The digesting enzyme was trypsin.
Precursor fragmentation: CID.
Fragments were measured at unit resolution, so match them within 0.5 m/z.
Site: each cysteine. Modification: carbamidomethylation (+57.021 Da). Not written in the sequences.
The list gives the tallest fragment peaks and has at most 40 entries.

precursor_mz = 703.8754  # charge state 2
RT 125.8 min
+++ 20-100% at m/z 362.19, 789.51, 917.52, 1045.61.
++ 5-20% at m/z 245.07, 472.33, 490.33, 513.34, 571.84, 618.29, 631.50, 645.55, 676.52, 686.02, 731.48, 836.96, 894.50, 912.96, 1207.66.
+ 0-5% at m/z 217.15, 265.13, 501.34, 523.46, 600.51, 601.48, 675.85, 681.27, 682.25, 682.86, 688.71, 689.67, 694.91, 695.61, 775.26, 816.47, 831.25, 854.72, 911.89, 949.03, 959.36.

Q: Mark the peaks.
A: y2 = 265.13; y3 = 362.19; y4 = 490.33; y5 = 618.29; y6 = 731.48; y7 = 894.50; y10 = 1207.66; b4 = 513.34; b5 = 676.52; b6 = 789.51; b7 = 917.52; b8 = 1045.61; b9^2+ = 571.84; b10^2+ = 645.55; y4-18 = 472.33; precursor-18^2+ = 694.91

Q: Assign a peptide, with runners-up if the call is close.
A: [Carbamyl]-RLAEYIQQPFV, 85%

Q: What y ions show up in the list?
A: y2, y3, y4, y5, y6, y7 and y10.

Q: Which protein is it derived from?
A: General stress protein 14 (ywrO, P80871), residues 165 to 175.

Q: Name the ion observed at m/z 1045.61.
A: At m/z 1045.61 the ion is b8, which denotes the first 8 residues (RLAEYIQQ), charge 1+.

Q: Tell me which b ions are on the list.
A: b4, b5, b6, b7, b8, b9 and b10.